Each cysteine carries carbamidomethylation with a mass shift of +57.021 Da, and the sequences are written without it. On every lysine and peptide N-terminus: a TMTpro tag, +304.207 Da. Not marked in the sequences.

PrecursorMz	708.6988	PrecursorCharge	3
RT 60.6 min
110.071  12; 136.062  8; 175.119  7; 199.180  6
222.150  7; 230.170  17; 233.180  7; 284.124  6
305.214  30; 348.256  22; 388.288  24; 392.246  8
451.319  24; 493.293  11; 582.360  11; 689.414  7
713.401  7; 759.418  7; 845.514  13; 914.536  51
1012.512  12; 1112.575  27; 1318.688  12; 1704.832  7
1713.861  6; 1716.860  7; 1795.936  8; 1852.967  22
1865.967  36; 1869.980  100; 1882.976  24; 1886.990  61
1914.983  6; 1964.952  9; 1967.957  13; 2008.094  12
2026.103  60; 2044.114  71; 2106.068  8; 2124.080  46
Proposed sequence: STPVRS[+79.9663]PGGSTMMK
Conf.: secure
Explained intensity: 30%; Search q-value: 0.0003; Species: Rattus norvegicus; Measured neutral mass: 2123.075 Da; Order not fixed by the main ion series: P3-V4, P7-T11
Peak annotations: 305.214 is cleaved tag; 392.246 is b1; 451.319 is y1; 493.293 is b2; 582.360 is y2; 689.414 is b4; 713.401 is y3; 845.514 is b5; 914.536 is b6-H3PO4; 1012.512 is b6; 1112.575 is y8; 2124.080 is precursor

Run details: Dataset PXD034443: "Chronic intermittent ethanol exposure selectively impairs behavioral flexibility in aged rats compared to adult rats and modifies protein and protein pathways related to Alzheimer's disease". The sample under study is from Rattus norvegicus. The sample: material: hippocampus; time: aged (70 weeks old at start); extract: phosphopeptide enrichment; tmt mix: ethanol gavage and water gavage rats; fraction: 5. For digestion, trypsin was used. The mass spectrometer was Q Exactive HF.